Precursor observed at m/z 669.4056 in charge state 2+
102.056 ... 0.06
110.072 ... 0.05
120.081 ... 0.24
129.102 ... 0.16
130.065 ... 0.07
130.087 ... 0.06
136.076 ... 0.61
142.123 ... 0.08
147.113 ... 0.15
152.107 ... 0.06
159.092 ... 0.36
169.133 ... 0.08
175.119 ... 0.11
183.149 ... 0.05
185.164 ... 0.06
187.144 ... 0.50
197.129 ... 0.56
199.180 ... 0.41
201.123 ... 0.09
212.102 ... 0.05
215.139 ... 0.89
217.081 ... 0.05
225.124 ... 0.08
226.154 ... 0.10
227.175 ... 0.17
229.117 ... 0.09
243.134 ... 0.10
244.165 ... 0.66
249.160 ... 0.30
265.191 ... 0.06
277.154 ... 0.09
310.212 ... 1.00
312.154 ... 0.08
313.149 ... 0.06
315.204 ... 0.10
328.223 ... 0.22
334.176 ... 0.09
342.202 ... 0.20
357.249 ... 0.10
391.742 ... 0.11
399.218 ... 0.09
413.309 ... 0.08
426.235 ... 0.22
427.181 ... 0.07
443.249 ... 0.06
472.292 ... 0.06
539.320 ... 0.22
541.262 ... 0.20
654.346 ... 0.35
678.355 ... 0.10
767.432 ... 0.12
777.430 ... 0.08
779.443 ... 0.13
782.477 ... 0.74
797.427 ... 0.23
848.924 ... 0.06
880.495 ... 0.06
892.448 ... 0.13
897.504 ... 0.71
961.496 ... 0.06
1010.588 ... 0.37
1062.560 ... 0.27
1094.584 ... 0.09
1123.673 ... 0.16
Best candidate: LTLIDPTNLLPK, 99%
Elemental formula: C62H108N14O18; Theoretical neutral mass: 1336.7966 Da; Precursor error: +0.0 ppm; Bonds covered: 7 of 11; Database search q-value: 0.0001; Species: Psylliodes chrysocephalus; Observed mass: 1336.797 Da
Fragment matches:
mz,ion
310.212,b3-H2O
215.139,b2
782.477,y7
897.504,y8
244.165,y2
197.129,b2-H2O
187.144,a2
199.180,internal LI-CO
1010.588,y9
328.223,b3
426.235,internal PTNL
539.320,internal PTNLL
342.202,internal LID
227.175,internal LI
1123.673,y10
129.102,y1-H2O
147.113,y1
391.742,y7^2
357.249,y3
226.154,y2-H2O
201.123,internal ID-CO
229.117,internal ID
130.087,y1-NH3
313.149,internal PTN
443.249,internal TLID
Further peaks fit a co-eluting peptide: YLGLDVFDQLR (2+), giving y1 175.119, b2 277.154, b3 334.176, y5 678.355, y6 777.430, y7 892.448, y9 1062.560

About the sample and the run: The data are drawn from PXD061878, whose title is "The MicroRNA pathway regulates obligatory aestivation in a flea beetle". This one is from Psylliodes chrysocephalus. The sample: material: whole body, adult females (pool of 4). Digestion was done with trypsin. The instrument was Q Exactive, and the fragmentation method was HCD.